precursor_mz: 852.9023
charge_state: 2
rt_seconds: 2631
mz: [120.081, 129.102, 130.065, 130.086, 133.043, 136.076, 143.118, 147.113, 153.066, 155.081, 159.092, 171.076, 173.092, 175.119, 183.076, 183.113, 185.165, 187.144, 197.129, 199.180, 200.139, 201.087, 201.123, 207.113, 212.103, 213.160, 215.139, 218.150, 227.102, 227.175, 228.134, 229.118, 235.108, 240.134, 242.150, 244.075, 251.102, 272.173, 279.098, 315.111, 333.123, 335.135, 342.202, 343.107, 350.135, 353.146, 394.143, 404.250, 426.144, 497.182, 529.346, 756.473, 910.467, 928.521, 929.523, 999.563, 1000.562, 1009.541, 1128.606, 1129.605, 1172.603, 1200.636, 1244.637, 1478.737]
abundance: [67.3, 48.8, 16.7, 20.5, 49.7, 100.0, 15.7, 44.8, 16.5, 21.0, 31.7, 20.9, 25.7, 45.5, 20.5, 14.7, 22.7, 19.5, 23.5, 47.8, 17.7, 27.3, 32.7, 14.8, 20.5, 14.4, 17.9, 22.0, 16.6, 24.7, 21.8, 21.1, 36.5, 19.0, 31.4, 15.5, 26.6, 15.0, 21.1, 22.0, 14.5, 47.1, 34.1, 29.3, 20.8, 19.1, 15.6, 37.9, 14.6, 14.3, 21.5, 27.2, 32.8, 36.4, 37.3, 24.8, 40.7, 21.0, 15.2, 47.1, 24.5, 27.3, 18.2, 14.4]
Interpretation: EAC(cam)TAYVDFMISVAK
Confidence: 99%
Elemental formula: C75H117N17O24S2 | Monoisotopic mass: 1703.7899 Da | Error: +0.1 ppm | Matched intensity: 37% | Backbone bonds with an ion: 7 of 14 | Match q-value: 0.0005 | Precursor neutral mass: 1703.790 Da
Peak identities: y1 at 147.113; y2 at 218.150; y4 at 404.250; y8 at 910.467; y9 at 1009.541; y10 at 1172.603; b2 at 201.087; y1-H2O at 129.102; y1-NH3 at 130.086; y2-H2O at 200.139; y2-NH3 at 201.123; b2-H2O at 183.076; b3-H2O at 343.107; a2 at 173.092; a3 at 333.123; DFM internal at 394.143; immonium F at 120.081; immonium C(cam) at 133.043; immonium Y at 136.076

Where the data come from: Proteins were subjected to digestion with trypsin. Instrument: Q Exactive (fragmentation by HCD).